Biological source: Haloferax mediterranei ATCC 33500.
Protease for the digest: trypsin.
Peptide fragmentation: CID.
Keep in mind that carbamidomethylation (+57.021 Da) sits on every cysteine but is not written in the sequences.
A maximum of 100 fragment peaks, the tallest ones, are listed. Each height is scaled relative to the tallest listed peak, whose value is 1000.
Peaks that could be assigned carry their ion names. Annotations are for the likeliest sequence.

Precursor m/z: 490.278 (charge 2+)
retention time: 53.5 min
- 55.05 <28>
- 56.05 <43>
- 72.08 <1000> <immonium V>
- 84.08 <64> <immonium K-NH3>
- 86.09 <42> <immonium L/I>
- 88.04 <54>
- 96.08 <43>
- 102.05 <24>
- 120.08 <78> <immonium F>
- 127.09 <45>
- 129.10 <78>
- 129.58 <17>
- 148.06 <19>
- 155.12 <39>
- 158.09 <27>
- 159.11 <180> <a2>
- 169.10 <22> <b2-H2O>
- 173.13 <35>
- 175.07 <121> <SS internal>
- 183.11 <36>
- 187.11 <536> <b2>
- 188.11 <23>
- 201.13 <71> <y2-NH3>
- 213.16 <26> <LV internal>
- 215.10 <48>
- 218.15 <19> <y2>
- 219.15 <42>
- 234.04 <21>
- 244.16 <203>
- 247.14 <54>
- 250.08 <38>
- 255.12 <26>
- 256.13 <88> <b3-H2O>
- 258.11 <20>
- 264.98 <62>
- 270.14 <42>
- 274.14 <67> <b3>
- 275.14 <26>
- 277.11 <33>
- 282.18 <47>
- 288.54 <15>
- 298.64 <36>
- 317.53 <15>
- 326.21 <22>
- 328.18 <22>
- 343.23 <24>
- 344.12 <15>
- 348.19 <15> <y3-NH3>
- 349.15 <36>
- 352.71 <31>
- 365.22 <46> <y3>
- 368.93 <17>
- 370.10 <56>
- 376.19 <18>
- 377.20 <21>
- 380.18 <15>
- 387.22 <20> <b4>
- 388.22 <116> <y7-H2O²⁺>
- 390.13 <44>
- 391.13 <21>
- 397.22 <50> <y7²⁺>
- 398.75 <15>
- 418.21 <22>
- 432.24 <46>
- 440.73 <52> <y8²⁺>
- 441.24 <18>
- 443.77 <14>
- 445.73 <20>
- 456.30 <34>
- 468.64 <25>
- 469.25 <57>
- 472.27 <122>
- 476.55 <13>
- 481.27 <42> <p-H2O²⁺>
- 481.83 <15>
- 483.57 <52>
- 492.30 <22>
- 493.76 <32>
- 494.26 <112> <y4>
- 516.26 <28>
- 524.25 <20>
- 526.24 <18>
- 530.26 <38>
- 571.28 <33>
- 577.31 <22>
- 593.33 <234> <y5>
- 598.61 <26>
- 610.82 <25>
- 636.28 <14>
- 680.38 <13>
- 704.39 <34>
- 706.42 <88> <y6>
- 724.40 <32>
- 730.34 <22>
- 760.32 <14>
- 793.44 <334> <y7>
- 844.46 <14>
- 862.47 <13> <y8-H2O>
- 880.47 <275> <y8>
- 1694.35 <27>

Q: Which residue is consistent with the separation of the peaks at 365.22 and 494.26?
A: A residue mass of 129.04, that of glutamate (E), matches the observed gap of 129.04.

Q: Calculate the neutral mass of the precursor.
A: Taking the proton mass 1.00728 off the m/z and then multiplying by 2 gives 978.541 Da.

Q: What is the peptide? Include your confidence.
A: VSSLVEFAK 0.99